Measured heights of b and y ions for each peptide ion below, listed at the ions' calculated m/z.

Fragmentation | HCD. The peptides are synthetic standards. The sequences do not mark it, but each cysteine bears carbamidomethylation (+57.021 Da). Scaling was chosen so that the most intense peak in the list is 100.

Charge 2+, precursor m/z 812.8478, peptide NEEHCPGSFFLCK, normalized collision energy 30
147.11 26 y1
244.09 19 b2
307.14 83 y2
373.14 15 b3
420.23 25 y3
510.19 45 b4
567.30 17 y4
626.78 14 y10^2
670.22 53 b5
691.30 4 y11^2
714.36 5 y5
858.42 4 y7
955.47 100 y8
1058.40 14 b9
1115.50 33 y9
1205.47 15 b10
1252.56 12 y10
1318.55 14 b11

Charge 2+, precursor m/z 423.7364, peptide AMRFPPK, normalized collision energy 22
147.11 10 y1
203.08 3 b2
244.17 19 y2
253.63 6 b4^2
302.16 100 b5^2
341.22 14 y3
350.68 36 b6^2
359.19 15 b3
388.22 6 y6^2
488.29 5 y4
506.25 40 b4
603.31 33 b5
644.39 12 y5
700.36 8 b6
775.43 2 y6

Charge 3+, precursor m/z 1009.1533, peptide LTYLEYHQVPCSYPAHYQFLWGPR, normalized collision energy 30
175.12 3 y1
215.14 18 b2
272.17 9 y2
329.19 28 y3
378.20 25 b3
491.29 5 b4
515.27 22 y4
602.31 53 y9^2
620.33 14 b5
628.36 11 y5
637.83 4 y10^2
686.35 64 y11^2
767.88 10 y12^2
775.42 27 y6
783.39 4 b6
811.40 12 y13^2
903.48 54 y7
920.45 22 b7
939.94 100 y15^2
980.46 5 b16^2
989.48 27 y16^2
1048.51 48 b8
1053.50 10 y17^2
1066.55 84 y8
1122.03 25 y18^2
1147.58 75 b9
1203.61 40 y9
1274.64 27 y10
1371.70 80 y11
1878.87 6 y15